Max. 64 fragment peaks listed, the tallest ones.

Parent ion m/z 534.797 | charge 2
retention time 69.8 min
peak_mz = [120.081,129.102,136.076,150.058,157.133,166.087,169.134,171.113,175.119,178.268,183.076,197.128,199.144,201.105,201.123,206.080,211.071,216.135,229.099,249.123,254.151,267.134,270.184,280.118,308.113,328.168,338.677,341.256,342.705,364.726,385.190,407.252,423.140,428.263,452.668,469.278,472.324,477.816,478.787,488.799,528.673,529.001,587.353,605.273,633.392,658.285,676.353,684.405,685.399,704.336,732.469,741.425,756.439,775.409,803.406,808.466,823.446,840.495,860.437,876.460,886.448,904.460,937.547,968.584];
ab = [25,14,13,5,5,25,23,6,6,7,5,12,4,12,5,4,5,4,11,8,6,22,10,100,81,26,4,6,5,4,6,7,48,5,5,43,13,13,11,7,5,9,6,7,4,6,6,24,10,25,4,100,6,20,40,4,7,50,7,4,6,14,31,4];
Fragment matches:
y_7: 741.425
y_8: 840.495
y_9^2: 469.278
y_9: 937.547
b_3: 328.168
y_6: 684.405
y_4: 472.324
a_2: 201.105
b_2: 229.099
y_5: 587.353
internal PVG: 254.151
y_1: 175.119
b_4: 385.190
y_6^2: 342.705
b_9-H2O: 876.460
Leading candidate: MPVGPDAILR
How sure: confident
Modified residues: none
Chemical formula: C47H81N13O13S
Calculated mass: 1067.5798 Da
Bond coverage: 7 of 9
Source protein: Large proline-rich protein BAG6 (BAG6, P46379)
Position in protein: 929-938
Protein's organism: Homo sapiens
Measured neutral mass: 1067.579 Da
Probably co-isolated: SETRMVVTF (2+, m/z 535.27): y_1 166.087, y_2 267.134, b_5 605.273, b_6 704.336, b_7 803.406, b_8 904.460

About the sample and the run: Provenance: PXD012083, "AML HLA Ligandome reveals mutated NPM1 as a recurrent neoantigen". Species of origin: Homo sapiens. Sample details: clinical group: acute myeloid leukemia; extract: HLA-bound peptides (immunoprecipitation). Proteolytic digestion was not part of the sample preparation. These are HCD spectra.